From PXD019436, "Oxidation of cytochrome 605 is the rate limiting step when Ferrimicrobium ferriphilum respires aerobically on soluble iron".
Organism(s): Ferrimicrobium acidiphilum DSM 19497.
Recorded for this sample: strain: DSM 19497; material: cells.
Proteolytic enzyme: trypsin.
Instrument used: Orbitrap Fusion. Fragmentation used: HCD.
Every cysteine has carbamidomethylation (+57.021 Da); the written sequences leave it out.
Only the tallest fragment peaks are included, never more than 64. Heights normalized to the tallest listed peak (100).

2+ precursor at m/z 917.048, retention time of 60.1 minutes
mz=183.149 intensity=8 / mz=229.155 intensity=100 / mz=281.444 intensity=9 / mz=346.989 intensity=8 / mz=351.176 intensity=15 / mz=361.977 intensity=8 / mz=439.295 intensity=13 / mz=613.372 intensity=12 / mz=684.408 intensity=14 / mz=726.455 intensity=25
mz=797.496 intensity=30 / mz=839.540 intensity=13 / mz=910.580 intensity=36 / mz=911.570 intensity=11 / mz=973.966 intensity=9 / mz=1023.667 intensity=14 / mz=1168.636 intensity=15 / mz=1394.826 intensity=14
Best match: LIPLFAALALQDQPLPL
Confidence: high
Explained intensity: 64%; Backbone bonds with an ion: 6 of 16; Protein: dTDP-glucose 4,6-dehydratase (rffG1, A0A0D8FY04); Residues: 191-207; Taxon: Ferrimicrobium acidiphilum; Neutral mass: 1832.081 Da; Specificity: one end was not made by the enzyme
Peak assignments: 229.155 = y2, 439.295 = y4, 613.372 = int PLFAAL, 726.455 = b7, 839.540 = b8, 910.580 = b9, 1023.667 = b10, 1394.826 = b13